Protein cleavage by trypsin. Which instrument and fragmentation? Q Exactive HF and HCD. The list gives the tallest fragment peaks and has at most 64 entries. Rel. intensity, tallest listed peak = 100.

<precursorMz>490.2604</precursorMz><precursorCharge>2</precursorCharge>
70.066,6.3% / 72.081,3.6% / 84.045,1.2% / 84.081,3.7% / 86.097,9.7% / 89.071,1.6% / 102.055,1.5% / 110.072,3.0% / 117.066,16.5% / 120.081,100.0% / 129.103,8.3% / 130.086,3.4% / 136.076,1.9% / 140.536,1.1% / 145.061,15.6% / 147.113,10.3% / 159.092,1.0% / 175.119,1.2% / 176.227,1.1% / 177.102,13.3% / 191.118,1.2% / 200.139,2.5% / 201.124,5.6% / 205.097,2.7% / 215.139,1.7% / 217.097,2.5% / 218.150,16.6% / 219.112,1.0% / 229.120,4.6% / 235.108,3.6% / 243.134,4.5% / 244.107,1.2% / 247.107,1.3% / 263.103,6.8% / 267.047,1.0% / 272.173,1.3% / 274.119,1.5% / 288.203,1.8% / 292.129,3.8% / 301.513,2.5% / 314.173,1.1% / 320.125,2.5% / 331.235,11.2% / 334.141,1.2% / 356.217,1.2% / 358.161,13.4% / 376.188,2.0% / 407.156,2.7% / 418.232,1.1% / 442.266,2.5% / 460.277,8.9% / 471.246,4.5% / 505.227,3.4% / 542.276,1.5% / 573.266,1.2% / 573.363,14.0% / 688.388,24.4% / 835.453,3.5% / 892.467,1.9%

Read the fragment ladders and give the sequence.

Neutral mass 978.506 Da (precursor m/z 490.2604, 2+).

The y series goes from the C-terminus, and its starting value is water plus a proton (19.018):
y1 147.113: +128.095 = K
y2 218.150: +71.037 = A
y3 331.235: +113.085 = L/I
y4 460.277: +129.042 = E
y5 573.363: +113.086 = L/I
y6 688.388: +115.025 = D
y7 835.453: +147.065 = F
What is left from the last y ion to MH+: 144.06 = maybe G + S; order not shown

In the b series, reading runs from the N-terminus and begins at a proton (1.007):
b2 145.061: +144.054 = maybe G + S; order not shown
b3 292.129: +147.068 = F
b4 407.156: +115.027 = D

Result: [144.054 Da]FDLELAK, incomplete where a mass is shown. L is written for L/I.

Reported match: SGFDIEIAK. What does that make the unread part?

Gap 144.054 -> SG (144.053)
Peptide mass: 978.502 Da (calculated).

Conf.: very strong
Fragment annotation:
mz,ion
147.113,y1 +K
218.150,y2 +A
331.235,y3 +I
460.277,y4 +E
573.363,y5 +I
688.388,y6 +D
835.453,y7 +F
418.232,y7++
145.061,b2 +SG
292.129,b3 +F
407.156,b4 +D
129.103,y1-H2O
130.086,y1-NH3
200.139,y2-H2O
201.124,y2-NH3
442.266,y4-H2O
274.119,b3-H2O
117.066,a2
177.102,internal GF-CO
205.097,internal GF
215.139,internal IE-CO
229.120,internal DI
235.108,internal FD-CO
243.134,internal IE
263.103,internal FD
314.173,internal EIA
320.125,internal GFD
356.217,internal IEI
358.161,internal DIE
376.188,internal FDI
471.246,internal DIEI
505.227,internal FDIE
84.045,imm. E-H2O
84.081,imm. K-NH3
86.097,imm. L/I
102.055,imm. E
120.081,imm. F